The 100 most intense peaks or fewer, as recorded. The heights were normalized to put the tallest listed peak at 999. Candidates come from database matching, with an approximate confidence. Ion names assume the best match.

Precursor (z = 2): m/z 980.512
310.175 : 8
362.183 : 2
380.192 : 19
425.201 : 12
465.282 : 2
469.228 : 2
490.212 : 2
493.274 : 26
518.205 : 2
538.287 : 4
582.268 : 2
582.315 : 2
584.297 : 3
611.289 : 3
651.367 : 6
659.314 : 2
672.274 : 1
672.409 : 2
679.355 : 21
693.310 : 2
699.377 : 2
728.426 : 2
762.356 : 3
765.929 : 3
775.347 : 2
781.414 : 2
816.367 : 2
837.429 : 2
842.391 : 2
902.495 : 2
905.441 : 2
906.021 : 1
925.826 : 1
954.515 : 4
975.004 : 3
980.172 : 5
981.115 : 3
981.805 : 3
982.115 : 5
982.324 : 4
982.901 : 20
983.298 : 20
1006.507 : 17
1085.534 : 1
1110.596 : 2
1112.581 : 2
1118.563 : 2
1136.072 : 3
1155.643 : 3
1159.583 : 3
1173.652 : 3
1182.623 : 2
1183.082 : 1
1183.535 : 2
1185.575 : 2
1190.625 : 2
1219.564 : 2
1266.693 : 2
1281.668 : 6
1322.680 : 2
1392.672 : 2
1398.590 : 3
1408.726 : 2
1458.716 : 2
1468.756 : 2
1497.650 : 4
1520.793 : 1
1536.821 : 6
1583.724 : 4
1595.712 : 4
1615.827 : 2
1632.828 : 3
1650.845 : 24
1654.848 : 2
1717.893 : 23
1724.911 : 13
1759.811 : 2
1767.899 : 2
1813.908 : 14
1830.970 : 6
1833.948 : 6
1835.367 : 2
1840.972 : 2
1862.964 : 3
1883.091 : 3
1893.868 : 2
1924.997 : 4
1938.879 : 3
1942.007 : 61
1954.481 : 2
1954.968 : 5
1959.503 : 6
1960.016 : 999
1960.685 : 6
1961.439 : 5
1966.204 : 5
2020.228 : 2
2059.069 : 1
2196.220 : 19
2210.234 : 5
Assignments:
m/z 1960.016: parent
m/z 493.274: b(4)
m/z 1650.845: b(13)
m/z 1717.893: y(13)
m/z 679.355: b(5)
m/z 380.192: b(3)
m/z 1006.507: y(8)
m/z 1813.908: b(14)
m/z 425.201: y(3)
m/z 310.175: y(2)
m/z 1830.970: y(14)
m/z 1281.668: y(10)
m/z 651.367: y(5)
m/z 538.287: y(4)
m/z 954.515: b(7)
m/z 1632.828: b(13)-H2O
m/z 465.282: a(4)
m/z 362.183: b(3)-H2O
Putative peptide: EIHLWFKPEELIDYK
Match confidence: fairly confident, 90%
Calculated monoisotopic mass: 1959.0142 Da; Bond coverage: 11 of 14; Order taken from the database: F6-K7, P8-E10

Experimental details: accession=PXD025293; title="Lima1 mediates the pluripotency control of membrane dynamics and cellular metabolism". Taxon: Mus musculus. Sample conditions: treatment: proximity-dependent biotinylation of Lima1 interactors; extract: anti-biotin antibody enrichment of biotinylated peptides. Protease: trypsin. MS/MS acquired on timsTOF Pro. Peaks come from MaxQuant's processed lists, in which most multiply charged fragments are given as 1+.